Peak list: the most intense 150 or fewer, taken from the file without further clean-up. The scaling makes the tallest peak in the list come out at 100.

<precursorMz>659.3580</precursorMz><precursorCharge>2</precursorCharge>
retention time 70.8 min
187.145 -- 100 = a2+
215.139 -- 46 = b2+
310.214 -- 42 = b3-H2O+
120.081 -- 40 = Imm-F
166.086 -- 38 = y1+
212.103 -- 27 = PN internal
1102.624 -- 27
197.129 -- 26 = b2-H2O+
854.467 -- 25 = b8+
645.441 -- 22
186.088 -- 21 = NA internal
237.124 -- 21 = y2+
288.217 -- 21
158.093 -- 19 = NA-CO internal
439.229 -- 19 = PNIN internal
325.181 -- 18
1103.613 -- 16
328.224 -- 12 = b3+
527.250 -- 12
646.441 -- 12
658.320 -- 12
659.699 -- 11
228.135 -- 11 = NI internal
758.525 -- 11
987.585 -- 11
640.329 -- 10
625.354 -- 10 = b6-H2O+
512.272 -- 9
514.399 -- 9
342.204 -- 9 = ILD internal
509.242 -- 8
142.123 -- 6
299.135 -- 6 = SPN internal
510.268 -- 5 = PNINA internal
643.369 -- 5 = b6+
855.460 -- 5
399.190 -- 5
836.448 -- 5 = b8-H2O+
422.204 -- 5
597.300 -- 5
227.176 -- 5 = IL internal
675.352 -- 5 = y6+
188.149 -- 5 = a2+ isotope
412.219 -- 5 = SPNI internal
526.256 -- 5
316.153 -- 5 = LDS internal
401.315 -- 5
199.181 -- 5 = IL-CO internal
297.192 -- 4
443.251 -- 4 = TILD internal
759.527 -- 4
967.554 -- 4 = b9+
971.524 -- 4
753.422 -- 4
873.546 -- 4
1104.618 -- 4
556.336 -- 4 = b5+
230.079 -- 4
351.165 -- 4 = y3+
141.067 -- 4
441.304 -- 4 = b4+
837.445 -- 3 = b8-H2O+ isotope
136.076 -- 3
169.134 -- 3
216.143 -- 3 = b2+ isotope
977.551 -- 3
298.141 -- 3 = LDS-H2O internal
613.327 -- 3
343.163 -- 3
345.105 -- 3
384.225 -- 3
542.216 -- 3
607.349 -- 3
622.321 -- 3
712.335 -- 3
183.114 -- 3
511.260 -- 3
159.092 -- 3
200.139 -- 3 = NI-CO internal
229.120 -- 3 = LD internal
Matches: {"ITILDSPNINAF": "very high, 99%"}
PTMs: none; Chemical formula: C60H96N14O19; Theoretical neutral mass: 1316.6976 Da; Cleavages seen: 9 of 11; Protein's organism: Brucella abortus

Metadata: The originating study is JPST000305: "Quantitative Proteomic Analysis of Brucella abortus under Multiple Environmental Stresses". The material is from Brucella abortus. Brucella abortus was exposed for 3 h to seven single stresses (serum, nutrient starvation, acid/heat/salt/osmotic, peroxide/nitric oxide, oxygen deficiency, iron limitation, polymyxin B) and a combined multi-stress, then compared with a control grown in tryptic soy broth. Label-free proteomics quantified the proteome changes, with two biological and two technical replicates per condition. Sample conditions: strain: 104-M; material: cells. The digestion used trypsin. Measured on Q Exactive.